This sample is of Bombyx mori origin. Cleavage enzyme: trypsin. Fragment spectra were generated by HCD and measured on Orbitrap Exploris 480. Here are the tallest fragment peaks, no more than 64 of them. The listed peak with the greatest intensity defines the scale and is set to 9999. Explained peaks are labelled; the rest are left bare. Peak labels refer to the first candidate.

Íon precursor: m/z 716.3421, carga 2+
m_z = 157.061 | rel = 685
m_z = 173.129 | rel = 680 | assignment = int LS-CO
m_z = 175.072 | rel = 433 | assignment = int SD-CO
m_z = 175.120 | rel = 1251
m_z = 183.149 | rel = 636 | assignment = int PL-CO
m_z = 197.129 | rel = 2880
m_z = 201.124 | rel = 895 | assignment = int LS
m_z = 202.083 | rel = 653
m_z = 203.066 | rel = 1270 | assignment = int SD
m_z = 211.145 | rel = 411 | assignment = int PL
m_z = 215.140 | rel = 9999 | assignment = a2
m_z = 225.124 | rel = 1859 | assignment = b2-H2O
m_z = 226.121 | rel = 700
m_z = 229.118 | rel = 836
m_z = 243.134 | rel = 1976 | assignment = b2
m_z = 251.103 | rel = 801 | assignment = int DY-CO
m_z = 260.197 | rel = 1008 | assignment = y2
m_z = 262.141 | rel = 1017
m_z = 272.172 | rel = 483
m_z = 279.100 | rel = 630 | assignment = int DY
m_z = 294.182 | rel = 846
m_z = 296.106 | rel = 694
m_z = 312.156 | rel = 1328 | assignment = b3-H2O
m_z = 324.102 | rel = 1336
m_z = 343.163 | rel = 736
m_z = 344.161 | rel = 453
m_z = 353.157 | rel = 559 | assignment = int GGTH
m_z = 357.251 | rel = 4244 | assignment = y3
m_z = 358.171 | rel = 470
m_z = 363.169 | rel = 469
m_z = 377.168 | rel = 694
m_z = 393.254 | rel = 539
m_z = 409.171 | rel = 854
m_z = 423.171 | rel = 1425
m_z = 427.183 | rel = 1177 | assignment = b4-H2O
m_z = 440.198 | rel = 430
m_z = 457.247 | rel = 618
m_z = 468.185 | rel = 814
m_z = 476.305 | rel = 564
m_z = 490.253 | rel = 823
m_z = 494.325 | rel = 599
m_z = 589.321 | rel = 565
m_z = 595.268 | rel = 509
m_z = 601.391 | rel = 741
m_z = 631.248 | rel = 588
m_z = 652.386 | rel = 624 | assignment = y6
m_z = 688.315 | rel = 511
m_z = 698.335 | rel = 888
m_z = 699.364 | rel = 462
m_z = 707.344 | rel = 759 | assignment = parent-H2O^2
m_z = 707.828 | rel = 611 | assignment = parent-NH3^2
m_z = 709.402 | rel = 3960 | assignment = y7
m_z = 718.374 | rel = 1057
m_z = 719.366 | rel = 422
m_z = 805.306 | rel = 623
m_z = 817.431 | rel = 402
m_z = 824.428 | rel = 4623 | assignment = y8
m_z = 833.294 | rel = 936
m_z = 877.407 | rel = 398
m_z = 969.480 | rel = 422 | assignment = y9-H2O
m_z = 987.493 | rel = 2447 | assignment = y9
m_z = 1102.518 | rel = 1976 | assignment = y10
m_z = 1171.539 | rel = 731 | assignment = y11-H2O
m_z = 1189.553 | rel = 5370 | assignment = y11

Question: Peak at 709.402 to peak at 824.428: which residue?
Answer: gap=115.026; residue=aspartate (D); residue mass=115.027

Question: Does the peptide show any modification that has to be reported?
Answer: None to report.

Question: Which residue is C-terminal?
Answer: K = lysine.

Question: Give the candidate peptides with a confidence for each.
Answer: ELSDYDGGTHPLK - almost certain, 99%

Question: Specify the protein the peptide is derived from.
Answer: protein-glutamine gamma-glutamyltransferase (A0A8R1WMV4), residues 297 to 309 (not unique: other genes encoding it, 2).

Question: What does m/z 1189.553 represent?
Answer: m/z 1189.553, ion y11, the last 11 residues (SDYDGGTHPLK), charge 1+.

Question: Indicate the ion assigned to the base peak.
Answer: The peak at m/z 215.140 comes from a2, that is, the first 2 residues (EL), charge 1+, minus CO.